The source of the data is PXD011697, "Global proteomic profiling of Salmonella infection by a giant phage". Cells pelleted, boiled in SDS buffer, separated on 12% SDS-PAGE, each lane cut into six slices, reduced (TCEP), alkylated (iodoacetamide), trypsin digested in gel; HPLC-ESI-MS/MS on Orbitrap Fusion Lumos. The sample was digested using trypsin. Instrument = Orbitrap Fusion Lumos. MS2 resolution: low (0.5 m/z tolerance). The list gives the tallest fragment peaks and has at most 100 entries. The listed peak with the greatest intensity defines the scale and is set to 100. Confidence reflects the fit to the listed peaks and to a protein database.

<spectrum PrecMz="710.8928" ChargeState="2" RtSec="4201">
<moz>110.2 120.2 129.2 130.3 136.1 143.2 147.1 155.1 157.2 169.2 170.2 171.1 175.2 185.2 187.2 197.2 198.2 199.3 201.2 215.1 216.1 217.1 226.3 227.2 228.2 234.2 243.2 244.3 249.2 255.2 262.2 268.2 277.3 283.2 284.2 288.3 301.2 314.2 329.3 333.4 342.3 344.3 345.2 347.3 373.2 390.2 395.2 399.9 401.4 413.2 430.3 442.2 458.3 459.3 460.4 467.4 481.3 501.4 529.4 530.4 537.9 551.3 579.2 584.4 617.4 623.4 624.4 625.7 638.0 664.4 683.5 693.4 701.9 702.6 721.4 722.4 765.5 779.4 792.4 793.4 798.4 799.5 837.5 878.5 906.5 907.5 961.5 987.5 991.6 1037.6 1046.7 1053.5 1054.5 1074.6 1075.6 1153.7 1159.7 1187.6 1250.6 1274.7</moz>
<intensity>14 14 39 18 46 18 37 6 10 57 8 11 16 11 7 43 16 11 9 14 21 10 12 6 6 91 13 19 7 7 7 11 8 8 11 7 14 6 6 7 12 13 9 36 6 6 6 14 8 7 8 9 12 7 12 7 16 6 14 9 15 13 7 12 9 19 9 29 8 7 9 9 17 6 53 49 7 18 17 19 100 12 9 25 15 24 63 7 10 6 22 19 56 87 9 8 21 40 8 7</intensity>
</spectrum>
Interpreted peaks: none
Best match: no peptide assigned
Neutral mass: 1419.771 Da